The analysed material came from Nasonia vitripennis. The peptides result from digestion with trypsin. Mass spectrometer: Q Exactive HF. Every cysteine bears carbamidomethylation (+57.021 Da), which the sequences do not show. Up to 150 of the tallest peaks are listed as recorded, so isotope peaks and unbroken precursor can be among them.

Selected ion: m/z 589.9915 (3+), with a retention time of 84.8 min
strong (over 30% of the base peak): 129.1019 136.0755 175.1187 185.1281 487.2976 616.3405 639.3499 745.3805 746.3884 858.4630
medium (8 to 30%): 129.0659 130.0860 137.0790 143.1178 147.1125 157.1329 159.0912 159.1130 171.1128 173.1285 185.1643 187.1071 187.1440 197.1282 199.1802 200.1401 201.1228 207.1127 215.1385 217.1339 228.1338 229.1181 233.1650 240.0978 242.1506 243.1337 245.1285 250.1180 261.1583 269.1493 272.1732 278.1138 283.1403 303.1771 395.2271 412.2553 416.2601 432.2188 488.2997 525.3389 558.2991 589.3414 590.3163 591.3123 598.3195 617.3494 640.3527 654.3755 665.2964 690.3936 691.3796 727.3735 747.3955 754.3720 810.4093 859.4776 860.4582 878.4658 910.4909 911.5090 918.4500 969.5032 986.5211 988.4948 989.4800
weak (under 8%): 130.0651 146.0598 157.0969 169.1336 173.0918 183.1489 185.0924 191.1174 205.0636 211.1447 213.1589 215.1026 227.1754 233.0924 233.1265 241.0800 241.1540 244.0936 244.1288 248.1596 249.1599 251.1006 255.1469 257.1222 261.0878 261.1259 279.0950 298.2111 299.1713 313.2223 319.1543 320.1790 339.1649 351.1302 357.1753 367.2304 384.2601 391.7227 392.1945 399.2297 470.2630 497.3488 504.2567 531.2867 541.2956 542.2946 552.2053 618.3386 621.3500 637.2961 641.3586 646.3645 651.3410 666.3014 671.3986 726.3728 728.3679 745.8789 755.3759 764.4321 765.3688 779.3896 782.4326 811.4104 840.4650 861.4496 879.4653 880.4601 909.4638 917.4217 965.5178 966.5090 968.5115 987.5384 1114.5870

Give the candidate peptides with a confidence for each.
LALGGLEQQLEEAIQR, probability 99%

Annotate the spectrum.
157.13 -> a2 | 175.12 -> y1 | 185.13 -> b2 | 228.13 -> int LGG | 242.15 -> int ALG | 298.21 -> b3 | 299.17 -> int ALGG | 303.18 -> y2 | 357.18 -> int GGLE | 384.26 -> a5 | 399.23 -> y3-NH3 | 412.26 -> b5 | 416.26 -> y3 | 487.30 -> y4 | 488.30 -> y4 13C | 525.34 -> b6 | 616.34 -> y5 | 617.35 -> y5 13C | 654.38 -> b7 | 727.37 -> y6-H2O | 745.38 -> y6 | 746.39 -> y6 13C | 747.40 -> y6 13C2 | 764.43 -> b8-H2O | 782.43 -> b8 | 840.47 -> y7-H2O | 858.46 -> y7 | 910.49 -> b9 | 968.51 -> y8-H2O | 969.50 -> y8-NH3 | 986.52 -> y8 | 1114.59 -> y9